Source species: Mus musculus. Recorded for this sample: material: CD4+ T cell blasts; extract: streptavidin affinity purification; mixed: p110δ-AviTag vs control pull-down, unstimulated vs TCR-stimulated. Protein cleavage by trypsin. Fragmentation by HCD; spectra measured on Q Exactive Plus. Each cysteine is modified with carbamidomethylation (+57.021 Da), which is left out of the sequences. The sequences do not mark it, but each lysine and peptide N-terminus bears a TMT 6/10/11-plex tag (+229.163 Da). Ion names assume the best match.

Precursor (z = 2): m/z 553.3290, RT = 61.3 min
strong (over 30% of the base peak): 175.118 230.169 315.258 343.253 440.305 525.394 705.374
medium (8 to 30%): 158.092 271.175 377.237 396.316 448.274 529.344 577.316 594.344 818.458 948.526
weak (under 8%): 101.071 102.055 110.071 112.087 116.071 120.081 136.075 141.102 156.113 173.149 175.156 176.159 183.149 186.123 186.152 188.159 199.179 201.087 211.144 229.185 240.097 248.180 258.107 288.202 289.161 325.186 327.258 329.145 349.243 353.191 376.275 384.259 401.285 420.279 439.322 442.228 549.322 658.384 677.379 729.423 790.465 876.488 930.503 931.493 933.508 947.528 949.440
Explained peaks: 175.118 (y1 +R) | 288.202 (y2 +I) | 401.285 (y3 +L) | 529.344 (y4 +Q) | 658.384 (y5 +E) | 729.423 (y6 +A) | 377.237 (b1 +F) | 448.274 (b2 +A) | 577.316 (b3 +E) | 705.374 (b4 +Q) | 818.458 (b5 +L) | 158.092 (y1-NH3) | 271.175 (y2-NH3) | 384.259 (y3-NH3) | 349.243 (a1) | 420.279 (a2) | 549.322 (a3) | 677.379 (a4) | 790.465 (a5) | 329.145 (int AEQ) | 442.228 (int AEQL) | 101.071 (immonium Q) | 102.055 (immonium E) | 112.087 (immonium R-NH3) | 120.081 (immonium F) | 230.169 (whole tag)
Best match: FAEQLIR 99%
Modified residues: only the fixed ones
Chemical formula: C48[13C]4H85N12[15N]O13
Calculated monoisotopic mass: 1104.6494 Da
Bond coverage: 6 of 6
Protein match: Deoxynucleoside triphosphate triphosphohydrolase SAMHD1 (Samhd1, Q60710)
Order not shown by the fragments: none